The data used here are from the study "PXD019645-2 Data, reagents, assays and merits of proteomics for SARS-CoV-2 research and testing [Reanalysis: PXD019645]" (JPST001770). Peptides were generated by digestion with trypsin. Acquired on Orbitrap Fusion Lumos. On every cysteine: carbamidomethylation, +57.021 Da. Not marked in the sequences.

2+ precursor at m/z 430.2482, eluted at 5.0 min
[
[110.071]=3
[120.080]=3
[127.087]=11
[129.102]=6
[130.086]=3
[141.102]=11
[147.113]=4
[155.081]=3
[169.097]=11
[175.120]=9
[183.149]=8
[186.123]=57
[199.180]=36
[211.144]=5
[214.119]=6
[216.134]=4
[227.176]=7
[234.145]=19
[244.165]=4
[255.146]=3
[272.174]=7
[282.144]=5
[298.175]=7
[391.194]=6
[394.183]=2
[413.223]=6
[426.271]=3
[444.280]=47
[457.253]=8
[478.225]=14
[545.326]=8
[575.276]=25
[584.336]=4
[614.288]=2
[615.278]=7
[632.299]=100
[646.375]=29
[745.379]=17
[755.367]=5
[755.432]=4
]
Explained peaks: 147.113 [y1], 234.145 [y2], 444.280 [y4], 545.326 [y5], 646.375 [y6], 214.119 [b2], 129.102 [y1-H2O], 130.086 [y1-NH3], 216.134 [y2-H2O], 426.271 [y4-H2O], 186.123 [a2], 298.175 [internal PIS]
Candidates:
  NVTTPISK: secure
Molecular formula: C37H66N10O13; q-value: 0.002; Measured neutral mass: 858.482 Da; Order taken from the database: N1-V2, P5-I6